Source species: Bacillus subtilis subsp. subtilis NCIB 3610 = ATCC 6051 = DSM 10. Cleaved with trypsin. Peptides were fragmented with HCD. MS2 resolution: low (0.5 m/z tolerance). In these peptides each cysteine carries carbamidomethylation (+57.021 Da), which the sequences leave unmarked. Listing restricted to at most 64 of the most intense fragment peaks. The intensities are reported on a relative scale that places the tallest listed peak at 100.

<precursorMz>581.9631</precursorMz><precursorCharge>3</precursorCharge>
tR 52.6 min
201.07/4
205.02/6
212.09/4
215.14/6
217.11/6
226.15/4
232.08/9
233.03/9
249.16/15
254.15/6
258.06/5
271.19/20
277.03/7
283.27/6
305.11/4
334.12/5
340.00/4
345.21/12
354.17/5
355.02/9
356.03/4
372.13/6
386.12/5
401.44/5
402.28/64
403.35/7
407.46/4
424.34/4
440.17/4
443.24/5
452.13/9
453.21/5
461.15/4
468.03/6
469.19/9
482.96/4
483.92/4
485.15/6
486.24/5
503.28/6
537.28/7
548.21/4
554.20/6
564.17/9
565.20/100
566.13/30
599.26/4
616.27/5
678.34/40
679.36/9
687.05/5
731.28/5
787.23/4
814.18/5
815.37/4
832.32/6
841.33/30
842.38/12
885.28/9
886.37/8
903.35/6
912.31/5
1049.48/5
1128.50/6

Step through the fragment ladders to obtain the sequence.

In neutral form, the 3+ precursor at m/z 581.9631 has a mass of 1742.867 Da.

y ladder (C-terminus first), start = water + proton (19.018):
y2 232.08: +213.06 = a mass that would fit G + R, or N + V
y3 345.21: +113.13 = L/I
y4 402.28: +57.07 = G
y5 565.20: +162.92 = Y
y6 678.34: +113.14 = L/I
y7 841.33: +162.99 = Y
y8 912.31: +70.98 = A
y10 1128.50: +216.19 = a mass that would fit D + T, or E + S
Step from the final y ion to the whole peptide (MH+): 615.37 = an unresolved gap

b series, reading in from the N-terminus, initial value a proton (1.007):
b(n) 271.19: +270.18 = a mass that would fit N + R
b(n) 372.13: +100.94 = T
b(n) 503.28: +131.15 = M
b(n) 616.27: +112.99 = L/I
b(n) 731.28: +115.01 = D
b(n) 832.32: +101.04 = T
b(n) 903.35: +71.03 = A

Partial sequence: <gap 270.18>TMLDTAYLYGL<gap 213.06>. Each L may be isoleucine.

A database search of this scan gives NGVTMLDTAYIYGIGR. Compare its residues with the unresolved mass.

270.18 Da is NGV, whose residues add up to 270.133.
213.06 Da is GR, whose residues add up to 213.123.
Whole peptide: calculated 1742.866 Da, measured 1742.867.

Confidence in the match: almost certain
Peak assignments: 232.08 y2+ | 254.15 b3-NH3+ | 271.19 b3+ | 345.21 y3+ | 354.17 b4-H2O+ | 355.02 b4-NH3+ | 372.13 b4+ | 402.28 y4+ | 403.35 y4+ isotope | 452.13 b9++ | 485.15 b5-H2O+ | 503.28 b5+ | 548.21 y5-NH3+ | 565.20 y5+ | 566.13 y5+ isotope | 599.26 b6-NH3+ | 616.27 b6+ | 678.34 y6+ | 679.36 y6+ isotope | 687.05 y12++ | 731.28 b7+ | 832.32 b8+ | 841.33 y7+ | 842.38 y7+ isotope | 885.28 b9-H2O+ | 903.35 b9+ | 912.31 y8+ | 1128.50 y10+